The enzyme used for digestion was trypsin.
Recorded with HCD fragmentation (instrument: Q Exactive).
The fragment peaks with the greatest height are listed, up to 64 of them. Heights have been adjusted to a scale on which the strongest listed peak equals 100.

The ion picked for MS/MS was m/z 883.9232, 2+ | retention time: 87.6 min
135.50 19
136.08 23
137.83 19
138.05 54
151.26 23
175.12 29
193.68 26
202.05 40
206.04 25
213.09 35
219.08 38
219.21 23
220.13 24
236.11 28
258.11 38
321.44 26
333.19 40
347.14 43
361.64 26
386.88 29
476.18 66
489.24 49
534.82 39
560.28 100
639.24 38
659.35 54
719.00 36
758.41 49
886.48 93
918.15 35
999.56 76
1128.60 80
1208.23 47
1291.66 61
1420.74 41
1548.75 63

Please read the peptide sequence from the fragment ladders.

Converting the precursor at m/z 883.9232 (2+) to neutral mass gives 1765.832 Da.

From a start of water plus a proton (19.018), the y ions read from the C-terminal end:
y1 175.12: +156.10 = R
y? 489.24: +314.12 = maybe Q + W; order not shown
y? 560.28: +71.04 = A
y? 659.35: +99.07 = V
y? 758.41: +99.06 = V
y? 886.48: +128.07 = Q
y? 999.56: +113.08 = L/I
y? 1128.60: +129.04 = E
y? 1291.66: +163.06 = Y
y? 1548.75: +257.09 = maybe C(+57.02) + P, or E + Q; order not shown
MH+ minus the last y ion: 218.09 = maybe A + F, or A + M(+15.99), or M + S; order not shown

b ladder, starting at 1.007 for a proton, read from the N-terminus:
b2 219.08: +218.07 = maybe A + M(+15.99), or M + S; order not shown
b3 347.14: +128.06 = Q
b4 476.18: +129.04 = E
b5 639.24: +163.06 = Y

Putting the steps together: {218.07}QEYELQVVA{314.12}R. This is not a full sequence. L is written for L/I.

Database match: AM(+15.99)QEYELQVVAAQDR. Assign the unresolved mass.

218.07: AM(+15.99), 218.073 by calculation
314.12: AQD, 314.123 by calculation
Peptide mass: 1765.830 Da (calculated).

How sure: 99%
Fragment matches:
ion	m/z
immonium Y	136.08
y1	175.12
b2	219.08
internal QE	258.11
b3	347.14
b4	476.18
y4	489.24
y5	560.28
b5	639.24
y6	659.35
y7	758.41
y8	886.48
y9	999.56
y10	1128.60
y11	1291.66
y13	1548.75